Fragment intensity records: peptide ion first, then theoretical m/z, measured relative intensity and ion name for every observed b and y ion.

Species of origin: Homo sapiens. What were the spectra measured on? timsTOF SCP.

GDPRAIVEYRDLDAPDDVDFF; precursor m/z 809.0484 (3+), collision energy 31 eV
313.155 100 y2
428.182 35 y3
527.250 38 y4
579.307 77 b10^2+
610.331 72 b6
693.362 68 b12^2+
709.399 44 b7
750.876 82 b13^2+
786.394 82 b14^2+
838.442 45 b8
854.357 85 y7
892.434 10 b16^2+
949.948 50 b17^2+
999.482 43 b18^2+
1000.468 60 y17^2+
1040.421 40 y9
1056.995 75 b19^2+

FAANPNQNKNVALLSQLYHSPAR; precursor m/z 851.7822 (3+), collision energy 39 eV
219.113 51 b2
343.209 84 y3
404.193 53 b4
422.227 88 y7^2+
430.241 76 y4
486.257 59 y8^2+
501.246 68 b5
529.773 65 y9^2+
567.300 100 y5
586.315 61 y10^2+
615.289 42 b6
635.320 56 b12^2+
678.375 91 y12^2+
730.363 80 y6
843.447 32 y7
855.950 73 b16^2+
906.000 46 y16^2+
971.506 44 y8
1058.538 60 y9
1062.553 68 b19^2+

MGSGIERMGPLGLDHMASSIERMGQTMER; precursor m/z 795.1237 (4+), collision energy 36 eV
333.123 71 b4
435.202 40 y3
446.207 65 b5
504.739 73 y8^2+
508.736 72 b10^2+
565.278 53 b11^2+
575.249 48 b6
593.789 80 b12^2+
650.331 54 b13^2+
664.308 53 y5
669.319 37 y11^2+
712.835 78 y12^2+
721.330 24 y6
731.350 42 b7
748.353 71 y13^2+
776.374 26 b15^2+
813.873 55 y14^2+
841.894 34 b16^2+
852.370 100 y7
862.391 34 b8
882.403 53 y15^2+
919.412 55 b9
939.916 60 y16^2+
964.445 21 b19^2+
1024.969 63 y18^2+
1081.511 36 y19^2+
1085.508 22 b21^2+
1186.571 41 b12

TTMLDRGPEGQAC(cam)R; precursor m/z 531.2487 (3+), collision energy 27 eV
334.143 15 b3
406.187 13 y3
409.185 13 y7^2+
447.227 11 b4
501.240 15 b9^2+
515.746 70 y9^2+
534.245 11 y4
573.259 33 y10^2+
591.267 20 y5
629.298 14 b12^2+
629.802 100 y11^2+
695.322 95 y12^2+
718.355 16 b6
720.309 14 y6
745.846 41 y13^2+
775.377 20 b7
817.362 18 y7
874.384 21 y8

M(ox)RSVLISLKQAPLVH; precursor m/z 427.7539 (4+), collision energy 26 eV
255.145 100 y2
391.176 58 b3
396.740 10 y7^2+
465.282 36 y4
490.244 48 b4
536.319 53 y5
553.340 74 y10^2+
603.328 54 b5
664.378 26 y6
716.412 43 b6

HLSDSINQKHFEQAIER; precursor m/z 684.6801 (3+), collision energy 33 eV
251.150 64 b2
446.730 44 y7^2+
448.217 100 b8^2+
488.283 47 y4
515.259 84 y8^2+
579.307 41 y9^2+
580.794 84 b10^2+
616.341 24 y5
643.336 50 y10^2+
653.325 24 b6
654.328 44 b11^2+
745.384 46 y6
800.416 52 y13^2+
892.452 48 y7
895.427 21 b8
901.445 70 y15^2+
939.461 59 b16^2+
957.987 49 y16^2+
1285.665 9 y10

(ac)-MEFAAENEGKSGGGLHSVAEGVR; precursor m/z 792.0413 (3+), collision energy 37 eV
303.101 53 b2
427.728 55 y8^2+
450.169 82 b3
460.251 19 y4
521.206 36 b4
531.289 33 y5
541.291 60 y11^2+
569.802 69 y12^2+
575.248 59 b10^2+
613.318 69 y13^2+
630.357 44 y6
677.365 72 y14^2+
705.876 100 y15^2+
717.389 31 y7
827.419 56 y17^2+
927.459 49 y19^2+
962.977 72 y20^2+
1081.575 11 y11

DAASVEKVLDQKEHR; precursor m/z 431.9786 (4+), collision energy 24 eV
258.108 42 b3
285.161 32 y4^2+
312.178 100 y2
349.191 69 y5^2+
406.704 42 y6^2+
441.220 19 y3
512.780 66 y8^2+
573.251 54 b6
641.349 37 y10^2+
690.883 91 y11^2+
697.374 37 y5
734.399 48 y12^2+
925.485 52 y7

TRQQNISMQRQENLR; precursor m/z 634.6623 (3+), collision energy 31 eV
258.156 48 b2
371.204 77 b6^2+
386.215 75 b3
402.246 33 y3
480.240 100 b8^2+
514.273 6 b4
531.289 37 y4
544.269 44 b9^2+
581.293 48 y9^2+
628.316 37 b5
637.835 21 y10^2+
659.347 22 y5
694.857 29 y11^2+
750.870 48 b12^2+
758.886 47 y12^2+
822.915 21 y13^2+
828.432 13 b7
959.473 21 b8

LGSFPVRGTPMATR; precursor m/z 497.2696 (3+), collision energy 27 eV
347.204 19 y3
445.237 56 y8^2+
478.244 24 y4
543.298 100 y10^2+
572.303 5 b11^2+
575.297 22 y5
616.832 46 y11^2+
660.348 33 y12^2+
676.345 10 y6
688.859 42 y13^2+
733.366 5 y7
1012.557 5 b10